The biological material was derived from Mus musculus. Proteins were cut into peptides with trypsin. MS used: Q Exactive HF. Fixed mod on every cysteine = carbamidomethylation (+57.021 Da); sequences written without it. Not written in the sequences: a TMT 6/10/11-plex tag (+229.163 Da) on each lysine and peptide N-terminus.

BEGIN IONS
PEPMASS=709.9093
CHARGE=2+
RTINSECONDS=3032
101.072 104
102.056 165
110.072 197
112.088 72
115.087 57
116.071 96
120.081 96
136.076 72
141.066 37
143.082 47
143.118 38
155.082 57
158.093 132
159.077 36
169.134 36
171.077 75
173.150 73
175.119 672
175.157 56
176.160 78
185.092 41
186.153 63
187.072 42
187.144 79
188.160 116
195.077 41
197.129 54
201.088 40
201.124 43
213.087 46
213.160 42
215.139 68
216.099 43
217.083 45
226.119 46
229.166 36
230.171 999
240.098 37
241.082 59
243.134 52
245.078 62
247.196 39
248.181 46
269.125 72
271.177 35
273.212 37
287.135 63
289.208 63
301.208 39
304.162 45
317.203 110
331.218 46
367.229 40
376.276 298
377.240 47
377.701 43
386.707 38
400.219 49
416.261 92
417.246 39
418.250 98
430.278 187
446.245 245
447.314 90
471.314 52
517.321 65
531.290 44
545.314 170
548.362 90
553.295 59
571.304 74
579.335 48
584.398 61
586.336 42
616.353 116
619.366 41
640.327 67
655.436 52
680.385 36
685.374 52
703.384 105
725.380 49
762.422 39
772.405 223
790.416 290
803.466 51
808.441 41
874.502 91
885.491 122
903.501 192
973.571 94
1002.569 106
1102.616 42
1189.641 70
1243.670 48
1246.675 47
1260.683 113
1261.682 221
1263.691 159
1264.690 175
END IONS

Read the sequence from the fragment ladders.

The neutral mass of the precursor (m/z 709.9093, 2+) is 1417.804 Da.

y ions, from the C-terminus, starting at water plus a proton (19.018):
y1 175.119: +156.101 = R
y2 304.162: +129.043 = E
y3 417.246: +113.084 = L/I
y? 803.466: +386.220 = an unassigned stretch
y? 874.502: +71.036 = A
y? 973.571: +99.069 = V
y? 1102.616: +129.045 = E
Remaining mass between the last y ion and MH+: 316.20 = S with the terminal +229.16

The b series is read from the N-terminus and starts from a proton (1.007):
b1 317.203: +316.196 = S with the terminal +229.16
b2 446.245: +129.042 = E
b3 545.314: +99.069 = V
b4 616.353: +71.039 = A
b5 703.384: +87.031 = S
b6 790.416: +87.032 = S
b7 903.501: +113.085 = L/I
b8 1002.569: +99.068 = V
Spacing between the final b ion and MH+ minus water: 398.23 = an unassigned stretch

The peptide matched here is SEVASSLVLER; its mass is calculated as 1417.798 Da. Caveat: nothing in these steps tells L from I.

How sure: high, 99%
Matched peaks: y1 (175.119) | y2 (304.162) | y3 (417.246) | y7 (803.466) | y8 (874.502) | y9 (973.571) | y10 (1102.616) | b1 (317.203) | b2 (446.245) | b3 (545.314) | b4 (616.353) | b5 (703.384) | b6 (790.416) | b7 (903.501) | b8 (1002.569) | y1-NH3 (158.093) | y2-NH3 (287.135) | y3-NH3 (400.219) | b5-H2O (685.374) | b6-H2O (772.405) | b7-H2O (885.491) | a1 (289.208) | a2 (418.250) | a3 (517.321) | a6 (762.422) | imm. E (102.056) | imm. R-NH3 (112.088) | cleaved tag (230.171)